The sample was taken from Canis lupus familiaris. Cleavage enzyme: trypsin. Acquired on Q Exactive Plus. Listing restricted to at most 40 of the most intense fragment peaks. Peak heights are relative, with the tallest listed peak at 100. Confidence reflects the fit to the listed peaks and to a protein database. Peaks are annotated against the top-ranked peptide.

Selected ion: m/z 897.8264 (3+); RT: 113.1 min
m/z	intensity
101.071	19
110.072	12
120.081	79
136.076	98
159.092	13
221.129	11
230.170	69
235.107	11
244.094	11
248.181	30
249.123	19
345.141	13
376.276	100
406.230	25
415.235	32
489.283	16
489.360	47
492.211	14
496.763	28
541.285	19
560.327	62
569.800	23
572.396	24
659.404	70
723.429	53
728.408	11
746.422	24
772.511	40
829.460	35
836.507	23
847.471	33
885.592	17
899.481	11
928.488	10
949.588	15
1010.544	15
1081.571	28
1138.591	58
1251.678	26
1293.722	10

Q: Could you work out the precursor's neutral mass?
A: 2690.457 Da, where the mass equals 3 times (m/z − 1.00728).

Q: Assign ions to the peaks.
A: y1 at 376.276, y2 at 489.360, y4 at 723.429, y5 at 836.507, y6 at 949.588, y9 at 1293.722, b3 at 489.283, b4 at 560.327, b5 at 659.404, b6 at 746.422, b7 at 847.471, b8 at 1010.544, b9 at 1081.571, b10 at 1138.591, b11 at 1251.678, y3-64 at 572.396, y5-64 at 772.511, y6-64 at 885.592, b6-18 at 728.408, b7-18 at 829.460, int FT-28 at 221.129, int YA at 235.107, int DQ at 244.094, int FT at 249.123, int TDQ at 345.141, int FTDQ at 492.211, imm. Q at 101.071, imm. F at 120.081, imm. Y at 136.076, tag ion at 230.170

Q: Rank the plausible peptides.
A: [TMT6plex]-STAAVSTYAGIFTDQLLSM[Oxidation]LK[TMT6plex]
Match probability: 0.99
Alternative assignments: n/a

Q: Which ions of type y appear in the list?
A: y1, y2, y4, y5, y6 and y9.